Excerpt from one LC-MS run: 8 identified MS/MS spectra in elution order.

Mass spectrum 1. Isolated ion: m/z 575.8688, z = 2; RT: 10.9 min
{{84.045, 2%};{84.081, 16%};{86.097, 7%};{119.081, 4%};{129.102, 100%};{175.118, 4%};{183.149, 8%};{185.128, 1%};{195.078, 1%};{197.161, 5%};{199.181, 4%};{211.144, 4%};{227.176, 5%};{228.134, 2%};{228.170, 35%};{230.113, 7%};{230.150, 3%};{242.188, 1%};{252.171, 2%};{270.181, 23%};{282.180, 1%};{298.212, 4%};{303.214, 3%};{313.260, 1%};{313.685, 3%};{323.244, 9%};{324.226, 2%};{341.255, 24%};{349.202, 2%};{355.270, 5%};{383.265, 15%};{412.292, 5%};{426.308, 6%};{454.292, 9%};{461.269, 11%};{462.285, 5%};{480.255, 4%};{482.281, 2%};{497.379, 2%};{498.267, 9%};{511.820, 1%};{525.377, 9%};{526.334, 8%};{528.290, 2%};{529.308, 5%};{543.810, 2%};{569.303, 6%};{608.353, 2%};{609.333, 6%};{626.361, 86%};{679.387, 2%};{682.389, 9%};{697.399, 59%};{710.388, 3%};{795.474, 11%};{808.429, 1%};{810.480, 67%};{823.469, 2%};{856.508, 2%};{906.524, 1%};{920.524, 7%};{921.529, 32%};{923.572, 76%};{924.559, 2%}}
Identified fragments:
- y2 +RK, 303.21
- y4 +PE, 529.31
- y5 +P, 626.36
- y5++, 313.69
- y6 +A, 697.40
- y6++, 349.20
- y7 +I, 810.48
- y8 +I, 923.57
- y8++, 462.29
- y9++ +K, 526.33
- b2 +VK, 228.17
- b3 +I, 341.26
- b5 +IA, 525.38
- y1-H2O, 129.10
- y5-H2O, 608.35
- y5-NH3, 609.33
- y6-H2O, 679.39
- b2-NH3, 211.14
- b3-H2O, 323.24
- b3-NH3, 324.23
- a3, 313.26
- a5, 497.38
- internal IA, 185.13
- internal II-CO, 199.18
- internal II, 227.18
- internal KI, 242.19
- internal IAP, 282.18
- internal IIA, 298.21
- internal KII, 355.27
- internal KIIA, 426.31
- internal PPER, 480.26
- immonium E-H2O, 84.05
- immonium K-NH3, 84.08
- immonium L/I, 86.10
ID: VKIIAPPERK (very strong, 99%)

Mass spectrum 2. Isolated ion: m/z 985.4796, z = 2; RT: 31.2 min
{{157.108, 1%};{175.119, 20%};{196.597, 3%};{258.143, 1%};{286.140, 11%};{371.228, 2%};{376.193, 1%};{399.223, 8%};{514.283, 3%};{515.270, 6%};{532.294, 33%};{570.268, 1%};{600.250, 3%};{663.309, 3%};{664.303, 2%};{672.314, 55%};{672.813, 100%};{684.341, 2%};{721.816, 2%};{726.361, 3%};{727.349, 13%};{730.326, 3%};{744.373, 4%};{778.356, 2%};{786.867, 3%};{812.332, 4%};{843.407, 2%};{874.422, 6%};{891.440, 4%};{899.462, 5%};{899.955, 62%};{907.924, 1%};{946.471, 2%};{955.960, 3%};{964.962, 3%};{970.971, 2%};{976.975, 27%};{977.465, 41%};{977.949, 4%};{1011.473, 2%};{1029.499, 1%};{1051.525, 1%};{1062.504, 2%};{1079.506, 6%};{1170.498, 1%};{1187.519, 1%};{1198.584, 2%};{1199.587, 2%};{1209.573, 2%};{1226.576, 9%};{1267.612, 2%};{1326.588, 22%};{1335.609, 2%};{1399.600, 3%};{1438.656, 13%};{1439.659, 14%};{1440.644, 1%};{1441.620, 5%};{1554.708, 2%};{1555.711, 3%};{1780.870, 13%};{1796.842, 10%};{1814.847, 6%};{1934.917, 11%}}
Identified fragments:
- y1 +R, 175.12
- y4 +SNR, 532.29
- y6 +PD, 744.37
- y7 +F, 891.44
- y12++, 672.31
- y16++, 899.46
- b3 +GDI, 286.14
- b4 +I, 399.22
- b11, 1079.51
- b12 +F, 1226.58
- b14 +PD, 1438.66
- y1-H2O, 157.11
- y4-H2O, 514.28
- y4-NH3, 515.27
- y6-H2O, 726.36
- y6-NH3, 727.35
- y7-NH3, 874.42
- y8-NH3, 1011.47
- y12-NH3, 1326.59
- y12-H2O++, 663.31
- y13-H2O, 1440.64
- y13-NH3, 1441.62
- y14-NH3, 1554.71
- y16-NH3, 1780.87
- a3, 258.14
- a4, 371.23
- a12, 1198.58
- a12 M+1, 1199.59
- b14 M+1, 1439.66
- y14-NH3 M+1, 1555.71
ID: GDIIIDGGNSHFPDSNRR (strong, 90%)

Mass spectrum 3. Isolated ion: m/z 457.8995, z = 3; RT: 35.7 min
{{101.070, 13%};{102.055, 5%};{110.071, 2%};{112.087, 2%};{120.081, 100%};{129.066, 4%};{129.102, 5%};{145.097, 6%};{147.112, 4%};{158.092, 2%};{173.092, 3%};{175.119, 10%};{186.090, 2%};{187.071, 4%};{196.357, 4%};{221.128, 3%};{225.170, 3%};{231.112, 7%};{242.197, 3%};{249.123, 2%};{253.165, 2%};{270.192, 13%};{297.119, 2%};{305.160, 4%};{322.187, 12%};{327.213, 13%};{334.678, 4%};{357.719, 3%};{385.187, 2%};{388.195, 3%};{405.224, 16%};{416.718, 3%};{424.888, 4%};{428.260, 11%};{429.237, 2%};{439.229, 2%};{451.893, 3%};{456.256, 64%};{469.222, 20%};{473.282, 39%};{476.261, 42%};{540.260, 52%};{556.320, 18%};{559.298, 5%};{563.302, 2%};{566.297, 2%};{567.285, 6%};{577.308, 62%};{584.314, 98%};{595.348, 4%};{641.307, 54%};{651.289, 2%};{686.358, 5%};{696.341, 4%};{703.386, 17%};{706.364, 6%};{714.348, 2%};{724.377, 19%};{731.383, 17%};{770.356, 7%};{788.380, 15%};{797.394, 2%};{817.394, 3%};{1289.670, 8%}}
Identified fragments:
- y1 +R, 175.12
- y2 +F, 322.19
- y3 +M(+15.99), 469.22
- y4 +A, 540.26
- y5 +T, 641.31
- y6 +F, 788.38
- b2 +RI, 270.19
- b3 +G, 327.21
- b4 +E, 456.26
- b5 +Q, 584.31
- b6 +F, 731.38
- b7++ +T, 416.72
- y1-NH3, 158.09
- y2-NH3, 305.16
- y3-CH4SO, 405.22
- y4-CH4SO, 476.26
- y5-CH4SO, 577.31
- y6-CH4SO, 724.38
- b2-NH3, 253.17
- b4-NH3, 439.23
- b5-NH3, 567.29
- a2, 242.20
- a4, 428.26
- a5, 556.32
- a6, 703.39
- p-H2O+++, 451.89
- internal TA-CO, 145.10
- internal TA, 173.09
- internal GE, 187.07
- internal FT-CO, 221.13
- internal FT-H2O, 231.11
- internal FT, 249.12
- immonium Q, 101.07
- immonium E, 102.06
- immonium R-NH3, 112.09
- immonium F, 120.08
ID: RIGEQFTAM(+15.99)FR (very strong, 99%)

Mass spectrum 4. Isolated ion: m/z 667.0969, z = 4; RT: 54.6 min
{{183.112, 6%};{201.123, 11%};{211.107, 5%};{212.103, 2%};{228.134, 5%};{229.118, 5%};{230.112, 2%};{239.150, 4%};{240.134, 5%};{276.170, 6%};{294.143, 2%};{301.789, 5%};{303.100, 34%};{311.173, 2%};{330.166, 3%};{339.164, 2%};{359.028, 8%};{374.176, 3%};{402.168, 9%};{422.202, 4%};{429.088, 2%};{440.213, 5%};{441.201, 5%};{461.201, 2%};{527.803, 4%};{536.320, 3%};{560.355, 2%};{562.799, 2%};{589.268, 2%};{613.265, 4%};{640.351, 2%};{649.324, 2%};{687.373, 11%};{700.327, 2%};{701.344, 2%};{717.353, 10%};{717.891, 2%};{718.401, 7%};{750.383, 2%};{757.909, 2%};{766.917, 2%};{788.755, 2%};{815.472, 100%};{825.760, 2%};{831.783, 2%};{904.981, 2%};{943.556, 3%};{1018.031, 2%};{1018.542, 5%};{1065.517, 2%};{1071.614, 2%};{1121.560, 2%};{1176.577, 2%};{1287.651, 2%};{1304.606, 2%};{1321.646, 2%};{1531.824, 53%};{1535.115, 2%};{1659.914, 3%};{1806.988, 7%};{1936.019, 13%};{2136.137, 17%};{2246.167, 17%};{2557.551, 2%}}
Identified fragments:
- y5, 560.36
- y8 +PGT, 815.47
- y9 +K, 943.56
- y10 +Q, 1071.61
- y10++, 536.32
- y13++ +FTD, 717.89
- y14 +P, 1531.82
- y15 +K, 1659.91
- y16 +F, 1806.99
- y17 +E, 1936.02
- y19 +TV, 2136.14
- b2 +(+42.01)-ME, 303.10
- b3 +V, 402.17
- y10-NH3++, 527.80
- y14-NH3++, 757.91
- y20-H2O, 2246.17
- b5-H2O, 613.27
- a3, 374.18
- internal TV-H2O, 183.11
- internal TV, 201.12
- internal EV-H2O, 211.11
- internal QT-H2O, 212.10
- internal VQ, 228.13
- internal EV, 229.12
- internal QT, 230.11
- internal FK, 276.17
- internal TVE, 330.17
- internal PFTD, 461.20
- internal PFTDQK, 717.35
ID: (+42.01)-MEVQTVEFKPFTDQKPGTSGLRK (very strong, 99%)

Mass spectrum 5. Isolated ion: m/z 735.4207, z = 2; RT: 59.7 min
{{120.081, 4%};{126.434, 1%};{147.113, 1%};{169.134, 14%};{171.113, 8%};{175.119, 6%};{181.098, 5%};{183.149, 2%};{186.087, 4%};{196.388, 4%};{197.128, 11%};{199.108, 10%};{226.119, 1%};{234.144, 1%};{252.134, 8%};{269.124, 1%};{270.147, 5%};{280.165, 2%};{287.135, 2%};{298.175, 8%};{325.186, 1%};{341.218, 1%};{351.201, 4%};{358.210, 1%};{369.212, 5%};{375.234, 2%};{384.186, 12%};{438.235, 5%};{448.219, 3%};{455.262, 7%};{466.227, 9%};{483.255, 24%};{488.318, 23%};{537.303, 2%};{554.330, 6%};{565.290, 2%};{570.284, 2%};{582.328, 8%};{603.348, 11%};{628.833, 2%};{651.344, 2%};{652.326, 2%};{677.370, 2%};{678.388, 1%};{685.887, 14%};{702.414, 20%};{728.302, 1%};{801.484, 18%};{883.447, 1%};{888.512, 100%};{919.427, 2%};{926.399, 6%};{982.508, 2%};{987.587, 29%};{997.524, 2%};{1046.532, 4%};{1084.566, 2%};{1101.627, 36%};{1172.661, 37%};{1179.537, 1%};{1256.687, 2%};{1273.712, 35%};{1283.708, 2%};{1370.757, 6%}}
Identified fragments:
- y1 +R, 175.12
- y3 +TV, 375.23
- y4 +L, 488.32
- y5 +D, 603.35
- y6 +V, 702.41
- y7 +V, 801.48
- y8 +S, 888.51
- y9 +V, 987.59
- y10 +N, 1101.63
- y11 +A, 1172.66
- y12 +T, 1273.71
- y13 +P, 1370.76
- y13++, 685.89
- b2 +VP, 197.13
- b3 +T, 298.18
- b4 +A, 369.21
- b5 +N, 483.26
- b6 +V, 582.33
- b10, 982.51
- y3-NH3, 358.21
- y12-NH3, 1256.69
- y13-NH3++, 677.37
- b3-H2O, 280.17
- b4-H2O, 351.20
- b5-NH3, 466.23
- b6-NH3, 565.29
- b7-H2O, 651.34
- b7-NH3, 652.33
- a2, 169.13
- a4, 341.22
- a5, 455.26
- a6, 554.33
- internal PT-CO, 171.11
- internal PT-H2O, 181.10
- internal AN, 186.09
- internal PT, 199.11
- internal PTA-H2O, 252.13
- internal TAN-H2O, 269.12
- internal PTA, 270.15
- internal TAN, 287.14
- internal PTAN, 384.19
- internal PTANVS, 570.28
ID: VPTANVSVVDLTVR (very strong, 99%)

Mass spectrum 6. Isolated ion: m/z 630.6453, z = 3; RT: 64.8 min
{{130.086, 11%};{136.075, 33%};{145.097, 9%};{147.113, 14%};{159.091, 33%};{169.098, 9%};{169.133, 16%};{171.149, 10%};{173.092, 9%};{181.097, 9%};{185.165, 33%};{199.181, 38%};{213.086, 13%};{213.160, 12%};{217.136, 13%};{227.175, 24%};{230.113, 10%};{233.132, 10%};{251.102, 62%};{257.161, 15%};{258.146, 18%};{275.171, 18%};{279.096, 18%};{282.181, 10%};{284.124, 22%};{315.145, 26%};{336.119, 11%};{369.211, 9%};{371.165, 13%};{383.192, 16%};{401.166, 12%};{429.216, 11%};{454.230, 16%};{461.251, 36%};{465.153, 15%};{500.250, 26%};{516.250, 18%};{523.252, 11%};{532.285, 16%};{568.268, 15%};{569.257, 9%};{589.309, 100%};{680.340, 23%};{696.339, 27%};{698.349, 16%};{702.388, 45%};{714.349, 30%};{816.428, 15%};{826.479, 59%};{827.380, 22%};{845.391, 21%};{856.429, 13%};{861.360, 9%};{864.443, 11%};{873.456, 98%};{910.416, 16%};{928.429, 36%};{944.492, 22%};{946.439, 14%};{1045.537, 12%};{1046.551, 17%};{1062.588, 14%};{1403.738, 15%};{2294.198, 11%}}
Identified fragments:
- y1 +K, 147.11
- y2 +Q, 275.17
- y3 +W, 461.25
- y4 +A, 532.29
- y5 +G, 589.31
- y6 +I, 702.39
- y7 +N, 816.43
- y8 +G, 873.46
- y9 +A, 944.49
- y10 +T, 1045.54
- b4, 429.22
- b5 +S, 516.25
- b7 +PT, 714.35
- b8 +M, 845.39
- b9 +T, 946.44
- y1-NH3, 130.09
- y2-H2O, 257.16
- y2-NH3, 258.15
- y8-NH3, 856.43
- b2-CH4SO, 181.10
- b7-H2O, 696.34
- b8-H2O, 827.38
- b9-H2O, 928.43
- internal TA-CO, 145.10
- internal PA, 169.10
- internal TA, 173.09
- internal TAG, 230.11
- internal PAL, 282.18
- internal WQ, 315.15
- internal PALS, 369.21
- immonium W, 159.09
ID: M(+15.99)PALSPTMTAGNIGAWQK (very strong, 99%)

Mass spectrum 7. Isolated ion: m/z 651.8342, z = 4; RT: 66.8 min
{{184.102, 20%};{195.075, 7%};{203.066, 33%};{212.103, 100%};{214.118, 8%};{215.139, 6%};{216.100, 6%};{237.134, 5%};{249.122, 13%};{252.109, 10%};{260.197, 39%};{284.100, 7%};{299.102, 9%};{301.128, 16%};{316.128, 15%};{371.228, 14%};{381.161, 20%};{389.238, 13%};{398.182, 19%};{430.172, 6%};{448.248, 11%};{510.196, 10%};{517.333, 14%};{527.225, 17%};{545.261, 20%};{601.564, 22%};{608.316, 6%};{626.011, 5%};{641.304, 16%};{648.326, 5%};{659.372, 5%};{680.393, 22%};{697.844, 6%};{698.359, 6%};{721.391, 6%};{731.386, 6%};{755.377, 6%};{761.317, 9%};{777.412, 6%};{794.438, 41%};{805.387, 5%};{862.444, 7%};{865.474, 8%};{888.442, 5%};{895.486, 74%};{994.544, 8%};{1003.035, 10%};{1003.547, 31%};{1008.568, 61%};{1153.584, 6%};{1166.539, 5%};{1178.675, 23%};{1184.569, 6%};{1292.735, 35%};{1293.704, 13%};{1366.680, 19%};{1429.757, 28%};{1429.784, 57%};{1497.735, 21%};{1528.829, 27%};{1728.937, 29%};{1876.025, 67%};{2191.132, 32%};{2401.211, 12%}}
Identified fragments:
- y2 +LK, 260.20
- y3 +E, 389.24
- y4 +K, 517.33
- y5 +Y, 680.39
- y6 +N, 794.44
- y7 +T, 895.49
- y7++, 448.25
- y8 +I, 1008.57
- y10 +GI, 1178.68
- y11 +N, 1292.74
- y12 +H, 1429.78
- y13 +V, 1528.83
- y15 +SI, 1728.94
- y16 +F, 1876.03
- y16+++, 626.01
- y17++ +E, 1003.04
- y18 +W, 2191.13
- b2 +SD, 203.07
- y3-H2O, 371.23
- y6-NH3, 777.41
- internal PN, 212.10
- internal IT, 215.14
- internal VH, 237.13
- internal HN, 252.11
- internal NW, 301.13
- internal WE, 316.13
- internal PNW, 398.18
- internal NWE, 430.17
- internal PNWE, 527.23
- internal PNWEFS, 761.32
ID: SDPNWEFSIVHNGIITNYKELK (very strong, 99%)

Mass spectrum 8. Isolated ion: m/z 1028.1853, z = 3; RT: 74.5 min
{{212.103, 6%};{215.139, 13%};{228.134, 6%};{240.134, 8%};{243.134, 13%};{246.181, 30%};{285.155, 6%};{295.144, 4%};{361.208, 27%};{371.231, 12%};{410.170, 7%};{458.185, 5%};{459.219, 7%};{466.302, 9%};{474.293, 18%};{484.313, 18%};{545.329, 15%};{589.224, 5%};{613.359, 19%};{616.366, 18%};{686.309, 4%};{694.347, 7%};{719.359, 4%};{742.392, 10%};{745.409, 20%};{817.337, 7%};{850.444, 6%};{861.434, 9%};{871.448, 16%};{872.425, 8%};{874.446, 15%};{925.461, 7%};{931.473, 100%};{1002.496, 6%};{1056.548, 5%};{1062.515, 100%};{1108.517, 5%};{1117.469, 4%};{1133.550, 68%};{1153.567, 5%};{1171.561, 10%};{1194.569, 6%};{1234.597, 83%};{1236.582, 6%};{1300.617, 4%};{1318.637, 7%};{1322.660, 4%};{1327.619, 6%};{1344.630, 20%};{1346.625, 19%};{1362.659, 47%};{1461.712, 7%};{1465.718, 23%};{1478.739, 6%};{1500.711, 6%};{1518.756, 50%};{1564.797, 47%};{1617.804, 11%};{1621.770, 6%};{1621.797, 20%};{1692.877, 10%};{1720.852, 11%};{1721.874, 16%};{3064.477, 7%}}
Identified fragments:
- y2 +VK, 246.18
- y3 +D, 361.21
- y4 +I, 474.29
- y5 +A, 545.33
- y6 +A, 616.37
- y7 +E, 745.41
- y8 +E, 874.45
- y9 +G, 931.47
- y10 +M, 1062.52
- y11 +A, 1133.55
- y12 +T, 1234.60
- y13 +Q, 1362.66
- y14 +V, 1461.71
- y15 +G, 1518.76
- y16 +V, 1617.80
- b2 +IE, 243.13
- b3 +K, 371.23
- b4 +L, 484.31
- b5 +E, 613.36
- b6 +E, 742.39
- b7 +E, 871.45
- b9 +GK, 1056.55
- b11 +DF, 1318.64
- b12 +F, 1465.72
- b13 +V, 1564.80
- b14 +G, 1621.80
- y13-H2O, 1344.63
- b4-H2O, 466.30
- b10-H2O, 1153.57
- b18-NH3++, 1002.50
- a2, 215.14
- internal VQ, 228.13
- internal GVQ, 285.16
- internal FF, 295.14
- internal DFF, 410.17
ID: IEKLEEEGKDFFVGVQTAMGEEAAIDVK (very strong, 99%)

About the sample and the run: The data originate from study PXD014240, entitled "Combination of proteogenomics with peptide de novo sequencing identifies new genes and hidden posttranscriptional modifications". The sample originates from Sordaria macrospora. Sample conditions: strain: R19027 (wild type); genotype: wild type; genome: PRJNA391581; material: mycelium; time: 7 days; medium: BMM liquid medium; method: trypsin digestion, pH 8. The digesting enzyme was trypsin.